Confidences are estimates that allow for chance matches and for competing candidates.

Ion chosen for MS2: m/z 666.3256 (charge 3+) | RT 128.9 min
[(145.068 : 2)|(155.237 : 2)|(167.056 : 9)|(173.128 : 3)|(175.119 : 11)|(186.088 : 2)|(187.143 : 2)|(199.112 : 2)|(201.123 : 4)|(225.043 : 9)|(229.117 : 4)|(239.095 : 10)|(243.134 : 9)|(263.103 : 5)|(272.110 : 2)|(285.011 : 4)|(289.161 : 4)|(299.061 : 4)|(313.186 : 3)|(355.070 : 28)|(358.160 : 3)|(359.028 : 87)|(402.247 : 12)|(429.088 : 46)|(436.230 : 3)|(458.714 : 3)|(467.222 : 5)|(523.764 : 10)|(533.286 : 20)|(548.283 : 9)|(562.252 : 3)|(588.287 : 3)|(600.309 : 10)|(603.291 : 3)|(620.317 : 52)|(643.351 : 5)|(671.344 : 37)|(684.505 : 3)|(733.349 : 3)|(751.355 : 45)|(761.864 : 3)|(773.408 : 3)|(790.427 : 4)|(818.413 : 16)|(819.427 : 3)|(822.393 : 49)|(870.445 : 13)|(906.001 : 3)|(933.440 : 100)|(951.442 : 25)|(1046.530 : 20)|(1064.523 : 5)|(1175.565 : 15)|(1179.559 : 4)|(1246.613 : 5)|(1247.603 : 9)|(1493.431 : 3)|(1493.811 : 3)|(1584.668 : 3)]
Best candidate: RLSENAFDLEAMSMLNR
Match confidence: 99%
Alternatives: none
Modifications: none
Calculated monoisotopic mass: 1995.9506 Da
Cleavages seen: 12 of 16
Taxon: Homo sapiens
Precursor neutral mass: 1995.955 Da
Order not fixed by the main ion series: R1-N5
Annotation:
y1+ 175.119
y2+ 289.161
y3+ 402.247
y4+ 533.286
y5+ 620.317
y6+ 751.355
y7+ 822.393
y8+ 951.442
y9+ 1064.523
y10+ 1179.559
b5+ 600.309
b6+ 671.344
b7+ 818.413
b8+ 933.440
b8++ 467.222
b9+ 1046.530
b9++ 523.764
b10+ 1175.565
b10++ 588.287
b11+ 1246.613
y5-NH3+ 603.291
y6-H2O+ 733.349
b8-NH3++ 458.714
a6+ 643.351
internal-LS-CO 173.128
internal-NA 186.088
internal-LS 201.123
internal-DL 229.117
internal-LE 243.134
internal-FD 263.103
internal-DLE 358.160

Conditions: Biological source: Homo sapiens. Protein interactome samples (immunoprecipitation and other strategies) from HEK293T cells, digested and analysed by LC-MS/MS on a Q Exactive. Sample conditions: strain: HEK293T; material: cells. Cleavage enzyme: trypsin. Dissociation method: HCD.